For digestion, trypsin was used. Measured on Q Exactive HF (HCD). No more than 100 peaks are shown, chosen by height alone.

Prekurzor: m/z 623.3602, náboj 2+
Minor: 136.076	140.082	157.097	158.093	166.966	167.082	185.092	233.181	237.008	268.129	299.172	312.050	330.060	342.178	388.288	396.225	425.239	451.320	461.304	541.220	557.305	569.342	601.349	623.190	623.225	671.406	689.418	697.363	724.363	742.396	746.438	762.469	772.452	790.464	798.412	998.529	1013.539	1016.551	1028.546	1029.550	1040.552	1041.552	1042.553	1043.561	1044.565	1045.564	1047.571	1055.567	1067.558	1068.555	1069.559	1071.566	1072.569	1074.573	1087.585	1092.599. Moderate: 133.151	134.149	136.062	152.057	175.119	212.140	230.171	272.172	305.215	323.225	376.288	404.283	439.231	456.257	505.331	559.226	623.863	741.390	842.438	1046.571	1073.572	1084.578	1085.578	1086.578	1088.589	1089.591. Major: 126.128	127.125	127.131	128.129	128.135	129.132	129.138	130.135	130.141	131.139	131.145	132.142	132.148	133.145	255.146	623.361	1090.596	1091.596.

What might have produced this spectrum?
(+304.21)-VTPSTPSPR
Match confidence: very high, 99%

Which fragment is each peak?
tag reporter (127.131), tag reporter (132.148), tag reporter (129.138), tag reporter (128.129), tag reporter (128.135), tag reporter (129.132), tag reporter (130.135), tag reporter (126.128), tag reporter (131.145), tag reporter (127.125), tag reporter (133.145), tag reporter (132.142), tag reporter (130.141), p++ (623.361), tag reporter (131.139), y2-NH3 (255.146), tag reporter (134.149), tag reporter (133.151), b1 (404.283), b2 (505.331), tag ion (305.215), y7 (741.390), a1 (376.288), y4 (456.257), y1 (175.119), p++ M+1 (623.863), y8 (842.438), y4-NH3 (439.231), y2 (272.172), b5 (790.464), y1-NH3 (158.093), b5-H2O (772.452), b4 (689.418), y7-NH3 (724.363), y7 M+1 (742.396), y5 (557.305), y3-NH3 (342.178), a5 (762.469), b4-H2O (671.406)

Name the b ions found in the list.
b1, b2, b4 and b5.